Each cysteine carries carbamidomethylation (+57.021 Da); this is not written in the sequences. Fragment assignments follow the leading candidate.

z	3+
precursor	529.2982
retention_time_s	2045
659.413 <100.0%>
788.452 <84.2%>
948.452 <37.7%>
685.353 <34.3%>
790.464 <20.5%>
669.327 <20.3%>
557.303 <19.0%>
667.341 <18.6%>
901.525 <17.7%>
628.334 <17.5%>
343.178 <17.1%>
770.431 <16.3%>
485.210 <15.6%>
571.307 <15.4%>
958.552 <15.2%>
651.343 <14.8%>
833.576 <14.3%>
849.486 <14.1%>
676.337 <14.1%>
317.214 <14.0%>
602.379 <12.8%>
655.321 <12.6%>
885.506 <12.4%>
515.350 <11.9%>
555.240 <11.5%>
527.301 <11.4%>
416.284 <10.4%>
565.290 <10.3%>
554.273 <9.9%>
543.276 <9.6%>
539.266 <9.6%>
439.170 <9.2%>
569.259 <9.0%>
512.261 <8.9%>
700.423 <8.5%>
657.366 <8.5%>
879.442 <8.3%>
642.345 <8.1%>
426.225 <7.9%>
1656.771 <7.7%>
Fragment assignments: {"y3 +VAK": 317.214, "y4 +V": 416.284, "y5 +V": 515.350, "y6 +S": 602.379, "y7 +G": 659.413, "y8 +E": 788.452, "y9 +L": 901.525, "y10 +G": 958.552, "b5": 557.303, "b6 +A": 628.334, "b7 +G": 685.353, "y8-18": 770.431, "b7-18": 667.341}
Sequences that fit:
1. TIVENAGLEGSVVVAK (99%)
PTMs: none
Elemental formula: C69H120N18O24
Monoisotopic mass: 1584.8723 Da
Error: +0.3 ppm
Matched intensity: 52%
Cleavages seen: 9 of 15
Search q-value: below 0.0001
Protein: Chaperonin GroEL (groEL, A5FIV1)
Protein's organism: Flavobacterium johnsoniae
Neutral mass: 1584.873 Da
Residues the ladder does not order: T1-N5, V14-K16

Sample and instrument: Sampled organism(s): Flavobacterium johnsoniae. Protease: trypsin. Acquisition instrument: timsTOF Pro.